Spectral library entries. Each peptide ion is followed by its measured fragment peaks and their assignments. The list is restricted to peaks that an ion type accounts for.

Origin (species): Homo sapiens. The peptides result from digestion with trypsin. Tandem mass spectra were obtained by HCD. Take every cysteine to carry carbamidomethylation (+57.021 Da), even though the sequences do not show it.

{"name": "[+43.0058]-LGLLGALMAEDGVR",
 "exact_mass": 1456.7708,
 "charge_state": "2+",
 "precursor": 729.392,
 "mass": [1018.498, 327.202, 214.118, 1131.582, 777.355, 890.439, 299.207, 497.308, 646.314, 331.209, 568.346, 440.286, 129.102, 961.477, 575.279, 157.097, 175.119, 1301.679, 446.235, 242.150, 284.196, 681.427, 143.118, 341.218, 171.113, 257.161, 316.114, 245.077, 102.055, 173.055, 355.234],
 "RelativeIntensity": [100, 94, 51, 47, 46, 38, 35, 33, 26, 25, 24, 21, 20, 18, 13, 12, 9, 8, 8, 7, 6, 5, 4, 3, 3, 3, 3, 3, 3, 2, 2],
 "assignment": ["y10+", "b3+", "b2+", "y11+", "y7+", "y8+", "a3+", "b5+", "y6+", "y3+", "b6+", "b4+", "a1+", "y9+", "y5+", "b1+", "y1+", "y13+", "y4+", "LGA internal", "GLL internal", "b7+", "GL-CO internal", "GLLG internal", "GL internal", "y2-NH3+", "AED internal", "ED internal", "imm E", "DG internal", "LLGA internal"]}
Estimated probability: 0.99

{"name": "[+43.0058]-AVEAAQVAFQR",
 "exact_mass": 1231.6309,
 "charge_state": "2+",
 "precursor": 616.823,
 "mass": [214.119, 343.161, 521.283, 819.447, 414.198, 890.485, 450.246, 748.411, 1019.527, 620.352, 485.236, 229.118, 300.155, 175.119, 102.055, 115.050, 228.134, 171.113, 186.124, 120.081, 303.178, 101.071, 143.118, 201.124, 271.140, 712.362, 613.295],
 "RelativeIntensity": [100, 94, 84, 82, 76, 65, 61, 60, 59, 46, 36, 34, 26, 26, 25, 22, 21, 19, 19, 18, 17, 17, 16, 15, 12, 11, 10],
 "assignment": ["b2+", "b3+", "y4+", "y7+", "b4+", "y8+", "y3+", "y6+", "y9+", "y5+", "b5+", "VE internal", "VEA internal", "y1+", "imm E", "b1+", "QV internal", "VA internal", "a2+", "imm F", "y2+", "imm Q", "VA-CO internal", "VE-CO internal", "AAQ internal", "b7+", "b6+"]}
Estimated probability: 0.99

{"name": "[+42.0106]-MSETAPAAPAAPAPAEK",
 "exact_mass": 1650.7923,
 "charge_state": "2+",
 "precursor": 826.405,
 "mass": [1090.589, 473.170, 851.462, 544.207, 300.119, 612.335, 240.134, 491.181, 545.799, 444.245, 372.123, 390.133, 922.499, 479.261, 169.097, 562.218, 1161.627, 174.058, 408.225, 683.376, 261.090, 217.082, 311.171, 318.130, 199.071, 993.532, 102.055, 243.080, 426.235, 461.756, 298.140, 337.188, 146.063],
 "RelativeIntensity": [100, 71, 60, 57, 39, 27, 23, 20, 18, 17, 14, 13, 12, 12, 11, 10, 9, 8, 7, 7, 7, 6, 6, 6, 5, 5, 4, 4, 3, 3, 3, 3, 3],
 "assignment": ["y12+", "b4-H2O+", "y9+", "b5-H2O+", "SET-H2O internal", "y6+", "APA internal", "b4+", "y12++", "y4+", "b3-H2O+", "b3+", "y10+", "PAAPAA internal", "AP internal", "b5+", "y13+", "b1+", "PAAPA internal", "y7+", "b2+", "SE internal", "APAA internal", "SET internal", "SE-H2O internal", "y11+", "imm E", "b2-H2O+", "y9++", "y10++", "PAE internal", "PAAP internal", "a1+"]}
Estimated probability: 0.99

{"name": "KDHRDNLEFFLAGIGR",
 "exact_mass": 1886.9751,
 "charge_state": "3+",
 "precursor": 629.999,
 "mass": [473.286, 586.370, 733.439, 880.520, 402.247, 822.931, 504.749, 766.361, 578.283, 185.128, 175.119, 1008.491, 375.171, 496.238, 440.228, 215.116, 652.322, 431.712, 227.103],
 "RelativeIntensity": [100, 87, 64, 63, 61, 32, 30, 29, 29, 29, 16, 15, 13, 12, 11, 11, 11, 11, 9],
 "assignment": ["y5+", "y6+", "y7+", "y8+", "y4+", "y14++", "b8++", "b6+", "b9++", "LA internal", "y1+", "b8+", "b6-NH3++", "b8-NH3++", "b7++", "y2-NH3+", "b5+", "b7-NH3++", "b2-NH3+"]}
Estimated probability: 0.99

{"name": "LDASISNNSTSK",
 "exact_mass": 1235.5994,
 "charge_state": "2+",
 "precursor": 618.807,
 "mass": [737.343, 229.118, 86.097, 850.428, 937.461, 201.123, 369.178, 1008.495, 300.154, 129.102, 650.311, 1123.530, 147.113, 387.186, 256.092, 422.224, 159.077, 536.268, 130.087, 335.194, 234.145, 720.319, 274.104, 719.325, 425.716, 990.491, 920.441, 359.193],
 "RelativeIntensity": [100, 69, 59, 35, 35, 30, 28, 28, 17, 16, 13, 12, 11, 10, 9, 8, 8, 7, 7, 6, 6, 5, 5, 4, 4, 3, 3, 2],
 "assignment": ["y7+", "b2+", "imm L/I", "y8+", "y9+", "a2+", "y7++", "y10+", "b3+", "y1-H2O+", "y6+", "y11+", "y1+", "b4+", "DAS-H2O internal", "y4+", "AS internal", "y5+", "y1-NH3+", "y3+", "y2+", "y7-NH3+", "DAS internal", "y7-H2O+", "y8++", "y10-H2O+", "y9-NH3+", "a4+"]}
Estimated probability: 0.99